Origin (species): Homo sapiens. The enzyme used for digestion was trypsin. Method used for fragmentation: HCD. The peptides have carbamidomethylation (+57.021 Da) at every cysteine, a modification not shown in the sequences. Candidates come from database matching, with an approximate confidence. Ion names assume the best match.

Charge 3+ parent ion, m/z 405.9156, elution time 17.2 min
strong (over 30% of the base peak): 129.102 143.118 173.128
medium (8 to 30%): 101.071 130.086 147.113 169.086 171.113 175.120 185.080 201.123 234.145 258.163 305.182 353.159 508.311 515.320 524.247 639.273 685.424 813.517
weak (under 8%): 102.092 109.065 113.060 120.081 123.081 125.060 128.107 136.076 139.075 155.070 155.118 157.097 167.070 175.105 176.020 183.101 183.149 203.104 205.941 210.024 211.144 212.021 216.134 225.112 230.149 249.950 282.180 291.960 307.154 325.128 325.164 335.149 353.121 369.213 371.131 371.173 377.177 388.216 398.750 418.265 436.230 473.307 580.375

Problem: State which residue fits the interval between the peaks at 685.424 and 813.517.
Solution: The interval measures 128.093 and matches lysine (K), residue mass 128.095.

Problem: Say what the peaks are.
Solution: 173.128 a(2)+, 129.102 y(1)-H2O+, 143.118 int GL-CO, 515.320 y(5)+, 685.424 y(7)+, 201.123 b(2)+, 234.145 y(2)+, 130.086 y(1)-NH3+, 305.182 y(3)+, 171.113 int GL, 147.113 y(1)+, 508.311 y(10)++, 813.517 y(8)+, 258.163 y(5)++, 183.149 int LP-CO, 418.265 y(4)+, 211.144 int LP, 230.149 int TK, 282.180 int PLA, 203.104 int TT, 369.213 int PLAS, 216.134 y(2)-H2O+, 398.750 y(8)-NH3++, 388.216 int TTKG

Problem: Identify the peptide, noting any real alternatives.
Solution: TVTTKGLPLASK, probability 0.99

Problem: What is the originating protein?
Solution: Fibronectin type III domain-containing protein 8 (FNDC8, Q8TC99), residues 44 to 55.

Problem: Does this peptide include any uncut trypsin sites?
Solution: After K5; 1 in total.